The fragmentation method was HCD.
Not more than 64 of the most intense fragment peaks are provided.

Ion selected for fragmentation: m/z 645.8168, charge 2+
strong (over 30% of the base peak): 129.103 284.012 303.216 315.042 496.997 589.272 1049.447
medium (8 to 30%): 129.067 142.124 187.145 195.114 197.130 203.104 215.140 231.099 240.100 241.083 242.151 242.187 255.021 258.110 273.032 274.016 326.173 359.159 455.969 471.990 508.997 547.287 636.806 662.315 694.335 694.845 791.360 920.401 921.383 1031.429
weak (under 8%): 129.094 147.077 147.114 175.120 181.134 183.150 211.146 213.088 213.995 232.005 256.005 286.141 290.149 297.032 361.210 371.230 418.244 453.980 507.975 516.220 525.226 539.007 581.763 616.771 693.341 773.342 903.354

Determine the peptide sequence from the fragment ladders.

The neutral mass calculated from the precursor m/z 645.8168 and charge 2+ is 1289.619 Da.

y ions in order from the C-terminus, measured from water plus a proton (19.018):
y1 147.114: +128.096 = K
y2 303.216: +156.102 = R
y3 418.244: +115.028 = D
y4 547.287: +129.043 = E
y5 662.315: +115.028 = D
y6 791.360: +129.045 = E
y7 920.401: +129.041 = E
y8 1049.447: +129.046 = E
From the last y ion to the intact peptide (MH+): 241.18 = a gap, perhaps K + L/I

b ions: N-terminus first, starting mass one proton (1.007):
b2 242.187: +241.180 = a gap, perhaps K + L/I
b3 371.230: +129.043 = E

So far the sequence reads [241.180]EEEDEDRK, with masses in place of the unread parts.

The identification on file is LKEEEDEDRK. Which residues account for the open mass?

LK weighs 241.179, for the gap of 241.180.
Total: 1289.610 Da calculated, 1289.619 Da from the precursor.

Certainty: 0.99
Explained peaks: 129.10 (y1-H2O); 147.11 (y1); 242.19 (b2); 303.22 (y2); 371.23 (b3); 418.24 (y3); 516.22 (y8-H2O++); 525.23 (y8++); 547.29 (y4); 589.27 (y9++); 636.81 (prec-H2O++); 662.32 (y5); 773.34 (y6-H2O); 791.36 (y6); 920.40 (y7); 1031.43 (y8-H2O); 1049.45 (y8)